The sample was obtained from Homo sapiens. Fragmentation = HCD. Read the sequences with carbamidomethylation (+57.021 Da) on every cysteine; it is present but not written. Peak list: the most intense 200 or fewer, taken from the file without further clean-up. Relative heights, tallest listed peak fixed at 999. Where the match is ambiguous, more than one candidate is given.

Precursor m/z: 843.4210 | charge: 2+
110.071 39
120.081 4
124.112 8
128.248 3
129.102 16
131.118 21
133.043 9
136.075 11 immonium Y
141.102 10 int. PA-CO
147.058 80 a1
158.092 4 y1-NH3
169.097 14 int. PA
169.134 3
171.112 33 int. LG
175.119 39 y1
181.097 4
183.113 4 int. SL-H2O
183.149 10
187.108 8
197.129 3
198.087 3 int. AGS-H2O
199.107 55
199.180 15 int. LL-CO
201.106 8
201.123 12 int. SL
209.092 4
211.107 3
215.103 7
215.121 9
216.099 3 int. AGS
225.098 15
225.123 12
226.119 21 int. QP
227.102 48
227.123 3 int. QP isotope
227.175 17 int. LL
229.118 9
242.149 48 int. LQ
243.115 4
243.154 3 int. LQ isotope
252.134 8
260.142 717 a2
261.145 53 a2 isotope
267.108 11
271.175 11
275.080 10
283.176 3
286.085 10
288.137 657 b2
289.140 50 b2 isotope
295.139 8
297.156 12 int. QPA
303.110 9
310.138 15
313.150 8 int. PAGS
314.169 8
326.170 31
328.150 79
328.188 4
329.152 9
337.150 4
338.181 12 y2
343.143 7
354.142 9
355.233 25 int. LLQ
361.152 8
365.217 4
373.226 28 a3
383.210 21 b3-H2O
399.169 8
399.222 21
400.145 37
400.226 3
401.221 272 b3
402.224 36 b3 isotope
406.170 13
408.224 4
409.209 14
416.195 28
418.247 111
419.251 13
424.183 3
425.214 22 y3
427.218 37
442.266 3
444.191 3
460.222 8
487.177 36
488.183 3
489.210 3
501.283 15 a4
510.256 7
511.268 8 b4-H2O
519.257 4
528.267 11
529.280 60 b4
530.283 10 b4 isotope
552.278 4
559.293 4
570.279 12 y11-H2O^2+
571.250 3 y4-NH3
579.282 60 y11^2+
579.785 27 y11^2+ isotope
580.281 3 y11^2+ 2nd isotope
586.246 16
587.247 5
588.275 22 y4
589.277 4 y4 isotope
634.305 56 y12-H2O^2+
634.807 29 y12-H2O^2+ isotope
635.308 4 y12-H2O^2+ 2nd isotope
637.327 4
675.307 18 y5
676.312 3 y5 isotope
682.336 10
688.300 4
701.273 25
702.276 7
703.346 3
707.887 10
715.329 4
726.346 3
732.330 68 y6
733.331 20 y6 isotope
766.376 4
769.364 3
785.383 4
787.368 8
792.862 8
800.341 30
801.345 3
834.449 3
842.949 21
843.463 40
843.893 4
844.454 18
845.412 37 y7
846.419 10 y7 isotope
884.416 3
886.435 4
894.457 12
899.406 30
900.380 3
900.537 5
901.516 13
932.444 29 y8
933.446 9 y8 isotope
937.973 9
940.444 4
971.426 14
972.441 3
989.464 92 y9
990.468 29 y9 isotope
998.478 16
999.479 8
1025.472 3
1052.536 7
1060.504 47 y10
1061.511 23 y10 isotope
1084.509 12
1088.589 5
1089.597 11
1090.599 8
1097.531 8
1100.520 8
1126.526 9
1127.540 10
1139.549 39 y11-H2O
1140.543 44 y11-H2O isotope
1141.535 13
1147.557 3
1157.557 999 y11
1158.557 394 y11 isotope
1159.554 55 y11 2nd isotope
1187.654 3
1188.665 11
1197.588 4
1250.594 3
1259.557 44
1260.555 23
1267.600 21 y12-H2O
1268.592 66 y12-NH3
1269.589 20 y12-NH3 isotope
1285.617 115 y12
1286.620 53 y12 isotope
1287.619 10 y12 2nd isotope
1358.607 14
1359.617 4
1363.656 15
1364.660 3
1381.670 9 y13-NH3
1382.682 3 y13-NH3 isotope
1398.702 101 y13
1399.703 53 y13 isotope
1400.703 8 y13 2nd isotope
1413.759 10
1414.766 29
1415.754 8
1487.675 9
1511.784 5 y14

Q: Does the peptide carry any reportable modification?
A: The answer is yes: carbamylation on the N-terminus.

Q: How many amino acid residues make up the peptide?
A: 15 residues long.

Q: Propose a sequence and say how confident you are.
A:
- [+43.0058]-MLLQPAGSLGSYSYR | 0.99

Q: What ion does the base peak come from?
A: The peak at m/z 1157.557 belongs to y11, i.e. the last 11 residues (PAGSLGSYSYR), charge 1+.

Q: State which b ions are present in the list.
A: b2, b3 and b4.